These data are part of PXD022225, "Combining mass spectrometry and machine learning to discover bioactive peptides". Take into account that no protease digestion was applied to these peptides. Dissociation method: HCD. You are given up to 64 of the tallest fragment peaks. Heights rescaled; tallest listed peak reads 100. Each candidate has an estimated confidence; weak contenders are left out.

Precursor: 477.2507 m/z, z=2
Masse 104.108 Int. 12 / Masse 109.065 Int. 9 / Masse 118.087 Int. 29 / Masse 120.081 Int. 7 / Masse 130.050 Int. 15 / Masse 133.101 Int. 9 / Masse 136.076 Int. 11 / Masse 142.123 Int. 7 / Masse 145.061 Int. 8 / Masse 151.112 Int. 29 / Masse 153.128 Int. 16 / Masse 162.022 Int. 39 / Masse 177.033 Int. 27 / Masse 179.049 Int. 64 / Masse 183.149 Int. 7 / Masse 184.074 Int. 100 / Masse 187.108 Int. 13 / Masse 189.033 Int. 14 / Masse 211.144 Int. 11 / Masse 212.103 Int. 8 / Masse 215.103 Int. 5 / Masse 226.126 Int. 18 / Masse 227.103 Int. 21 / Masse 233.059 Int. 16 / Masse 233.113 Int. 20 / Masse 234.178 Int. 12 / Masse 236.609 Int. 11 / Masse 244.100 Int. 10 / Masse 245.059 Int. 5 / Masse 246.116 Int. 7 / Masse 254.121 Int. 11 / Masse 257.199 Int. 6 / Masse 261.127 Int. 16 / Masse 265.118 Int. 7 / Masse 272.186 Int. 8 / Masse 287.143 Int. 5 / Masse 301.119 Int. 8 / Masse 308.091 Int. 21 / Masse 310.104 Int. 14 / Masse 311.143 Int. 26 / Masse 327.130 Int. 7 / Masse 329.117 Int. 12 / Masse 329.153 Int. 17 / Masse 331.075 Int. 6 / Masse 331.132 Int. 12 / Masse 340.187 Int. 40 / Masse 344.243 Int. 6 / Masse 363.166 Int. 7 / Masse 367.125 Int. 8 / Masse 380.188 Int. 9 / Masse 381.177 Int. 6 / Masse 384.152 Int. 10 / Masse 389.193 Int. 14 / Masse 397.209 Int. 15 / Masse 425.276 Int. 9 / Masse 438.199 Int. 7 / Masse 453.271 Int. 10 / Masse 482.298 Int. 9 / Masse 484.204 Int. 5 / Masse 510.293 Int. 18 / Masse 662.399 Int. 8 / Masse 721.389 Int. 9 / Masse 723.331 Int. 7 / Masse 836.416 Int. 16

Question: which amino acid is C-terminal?
That is valine (V).

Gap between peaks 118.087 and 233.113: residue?
They sit 115.026 apart, and that matches aspartate (D) (residue mass 115.027).

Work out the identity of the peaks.
118.087 → y1
233.113 → y2
211.144 → b2
340.187 → b3
453.271 → b4
510.293 → b5
721.389 → b7
836.416 → b8
215.103 → y2-H2O
484.204 → y5-NH3
183.149 → a2
425.276 → a4
482.298 → a5

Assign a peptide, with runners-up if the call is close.
IPELGPNDV
Probability: 0.99

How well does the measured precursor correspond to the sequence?
Using the theoretical m/z of 477.2506, one obtains an error of +0.3 ppm.